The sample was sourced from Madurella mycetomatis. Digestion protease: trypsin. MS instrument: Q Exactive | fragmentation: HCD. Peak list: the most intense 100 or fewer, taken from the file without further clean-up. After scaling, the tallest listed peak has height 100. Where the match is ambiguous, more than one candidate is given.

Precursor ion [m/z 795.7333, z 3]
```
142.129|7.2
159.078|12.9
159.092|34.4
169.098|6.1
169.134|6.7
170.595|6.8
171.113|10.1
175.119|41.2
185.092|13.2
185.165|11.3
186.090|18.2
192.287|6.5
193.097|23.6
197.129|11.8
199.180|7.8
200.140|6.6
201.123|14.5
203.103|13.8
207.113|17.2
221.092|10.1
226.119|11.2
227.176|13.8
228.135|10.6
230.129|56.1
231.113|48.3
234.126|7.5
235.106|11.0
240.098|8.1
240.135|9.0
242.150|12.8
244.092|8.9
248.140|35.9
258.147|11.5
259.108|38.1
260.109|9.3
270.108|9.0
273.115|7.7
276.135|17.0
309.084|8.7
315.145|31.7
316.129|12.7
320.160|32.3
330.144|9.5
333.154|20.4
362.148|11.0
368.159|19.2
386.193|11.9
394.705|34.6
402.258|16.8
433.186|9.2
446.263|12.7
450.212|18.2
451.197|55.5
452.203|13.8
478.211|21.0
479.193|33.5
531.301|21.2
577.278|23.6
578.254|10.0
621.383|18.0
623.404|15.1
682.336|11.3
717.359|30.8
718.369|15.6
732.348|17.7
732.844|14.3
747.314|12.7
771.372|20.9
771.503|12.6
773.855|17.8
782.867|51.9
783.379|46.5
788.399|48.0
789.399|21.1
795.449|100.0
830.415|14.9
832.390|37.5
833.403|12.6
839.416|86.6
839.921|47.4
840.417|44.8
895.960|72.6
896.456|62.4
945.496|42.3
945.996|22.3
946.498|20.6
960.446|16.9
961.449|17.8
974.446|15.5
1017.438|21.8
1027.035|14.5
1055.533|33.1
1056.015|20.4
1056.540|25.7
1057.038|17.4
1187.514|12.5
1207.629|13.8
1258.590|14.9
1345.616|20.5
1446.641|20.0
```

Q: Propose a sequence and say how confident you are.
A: QFGYVILTTSAGIMDQEEARR (99%)

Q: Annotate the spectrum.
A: 175.119 y1, 402.258 y3, 531.301 y4, 788.399 y6, 394.705 y6^2, 732.348 y13^2, 782.867 y14^2, 839.416 y15^2, 895.960 y16^2, 945.496 y17^2, 1027.035 y18^2, 1055.533 y19^2, 276.135 b2, 333.154 b3, 771.372 y6-NH3, 386.193 y6-NH3^2, 1017.438 y8-NH3, 1258.590 y11-NH3, 1345.616 y12-NH3, 830.415 y15-H2O^2, 259.108 b2-NH3, 315.145 b3-H2O, 316.129 b3-NH3, 478.211 b4-H2O, 479.193 b4-NH3, 577.278 b5-H2O, 578.254 b5-NH3, 248.140 a2, 159.078 SA internal, 171.113 GI internal, 185.092 TT-H2O internal, 193.097 GY-CO internal, 199.180 IL-CO internal, 203.103 TT internal, 221.092 GY internal, 227.176 IL internal, 242.150 AGI internal, 244.092 DQ internal, 320.160 GYV internal, 368.159 FGY internal, 260.109 b2-NH3 M+1, 732.844 y13^2 M+1, 789.399 y6 M+1, 839.921 y15^2 M+1, 840.417 y15^2 M+2, 896.456 y16^2 M+1, 945.996 y17^2 M+1, 946.498 y17^2 M+2

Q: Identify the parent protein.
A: 40S ribosomal protein S22 (MMYC01_208486, A0A175VRR2), residues 98 to 118.

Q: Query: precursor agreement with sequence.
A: A theoretical m/z of 795.7338 puts the error at -0.6 ppm.

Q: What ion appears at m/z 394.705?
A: That's y6^2 at m/z 394.705, in other words the last 6 residues (QEEARR), charge 2+.

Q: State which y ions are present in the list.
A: y1, y3, y4, y6, y13, y14, y15, y16, y17, y18 and y19.